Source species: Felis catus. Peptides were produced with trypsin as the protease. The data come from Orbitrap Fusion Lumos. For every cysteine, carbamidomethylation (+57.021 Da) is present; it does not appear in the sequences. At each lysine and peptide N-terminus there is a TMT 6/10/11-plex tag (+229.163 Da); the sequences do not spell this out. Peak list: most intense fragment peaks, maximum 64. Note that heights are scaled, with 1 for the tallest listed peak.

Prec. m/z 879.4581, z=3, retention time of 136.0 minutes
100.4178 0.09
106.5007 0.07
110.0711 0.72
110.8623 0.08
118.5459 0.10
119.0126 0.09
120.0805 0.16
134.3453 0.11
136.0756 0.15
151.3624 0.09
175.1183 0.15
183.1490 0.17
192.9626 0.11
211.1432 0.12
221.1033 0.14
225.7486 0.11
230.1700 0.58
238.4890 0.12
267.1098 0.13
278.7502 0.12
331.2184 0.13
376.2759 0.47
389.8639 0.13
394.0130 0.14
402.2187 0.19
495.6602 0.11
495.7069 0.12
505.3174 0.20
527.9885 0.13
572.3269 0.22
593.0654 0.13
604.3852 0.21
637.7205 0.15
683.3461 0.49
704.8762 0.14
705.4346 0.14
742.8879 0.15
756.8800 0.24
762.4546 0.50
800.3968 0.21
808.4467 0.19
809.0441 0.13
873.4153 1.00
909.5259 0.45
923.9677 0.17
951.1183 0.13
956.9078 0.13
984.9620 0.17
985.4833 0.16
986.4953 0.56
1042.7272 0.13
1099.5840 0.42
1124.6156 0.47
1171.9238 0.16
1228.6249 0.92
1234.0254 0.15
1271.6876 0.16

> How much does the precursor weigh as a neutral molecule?
It comes to 2635.352 Da, via (m/z − 1.00728) × 3.

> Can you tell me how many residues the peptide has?
Number of residues: 20.

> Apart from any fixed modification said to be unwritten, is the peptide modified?
No modifications to list.

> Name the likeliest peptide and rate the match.
GDVAEGDLIEHFSQFGTVEK
Match probability: 0.99

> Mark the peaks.
110.0711 immonium H, 120.0805 immonium F, 230.1700 whole tag, 267.1098 EH internal, 376.2759 y1, 402.2187 b2, 505.3174 y2, 572.3269 b4, 604.3852 y3, 683.3461 b11^2, 704.8762 y10^2, 705.4346 y4, 756.8800 b12^2, 762.4546 y5, 800.3968 b13^2, 873.4153 b7, 909.5259 y6, 986.4953 b8, 1099.5840 b9, 1124.6156 y8, 1228.6249 b10, 1271.6876 y9